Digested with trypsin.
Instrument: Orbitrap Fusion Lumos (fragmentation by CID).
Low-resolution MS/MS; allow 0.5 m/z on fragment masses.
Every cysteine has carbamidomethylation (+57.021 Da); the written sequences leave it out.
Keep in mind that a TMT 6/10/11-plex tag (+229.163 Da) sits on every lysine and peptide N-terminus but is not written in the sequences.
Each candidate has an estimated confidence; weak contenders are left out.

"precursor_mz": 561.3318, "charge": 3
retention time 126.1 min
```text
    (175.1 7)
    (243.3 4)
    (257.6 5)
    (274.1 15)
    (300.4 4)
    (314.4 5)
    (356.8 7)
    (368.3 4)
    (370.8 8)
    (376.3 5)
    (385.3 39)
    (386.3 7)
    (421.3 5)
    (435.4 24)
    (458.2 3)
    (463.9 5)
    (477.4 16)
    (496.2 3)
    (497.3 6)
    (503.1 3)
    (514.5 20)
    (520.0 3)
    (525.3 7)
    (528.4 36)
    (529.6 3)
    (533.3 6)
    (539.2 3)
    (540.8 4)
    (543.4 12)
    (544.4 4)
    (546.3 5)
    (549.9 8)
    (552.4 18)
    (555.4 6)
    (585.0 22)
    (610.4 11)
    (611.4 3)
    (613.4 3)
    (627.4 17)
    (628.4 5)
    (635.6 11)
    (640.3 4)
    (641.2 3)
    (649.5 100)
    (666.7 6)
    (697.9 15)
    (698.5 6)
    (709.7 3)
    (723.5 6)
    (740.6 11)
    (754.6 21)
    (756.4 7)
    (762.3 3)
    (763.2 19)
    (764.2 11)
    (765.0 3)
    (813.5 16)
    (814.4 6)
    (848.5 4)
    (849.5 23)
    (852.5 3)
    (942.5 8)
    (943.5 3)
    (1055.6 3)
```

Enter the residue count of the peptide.
12 residues long.

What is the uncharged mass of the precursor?
1680.974 Da, from (m/z − 1.00728) × 3.

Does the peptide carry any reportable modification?
No, none to report.

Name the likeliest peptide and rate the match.
#1 RQLLEGELEPLR [confident]

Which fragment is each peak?
y1 = 175.1, y3-17 = 368.3, b4^2 = 370.8, y3 = 385.3, b5^2 = 435.4, b6^2 = 463.9, y9^2 or b7^2 = 528.4, y10^2 or b8^2 = 585.0, b3-17 or y5-17 = 610.4, y5 or b3 = 627.4, b9^2 = 649.5, b10^2 = 697.9, b4-17 = 723.5, b4 = 740.6, b11^2 = 754.6, y6 = 756.4, y7 = 813.5, y7 isotope = 814.4, b5-17 = 852.5, y8 = 942.5, y8 isotope = 943.5

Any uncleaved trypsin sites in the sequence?
Missed after R1; count 1.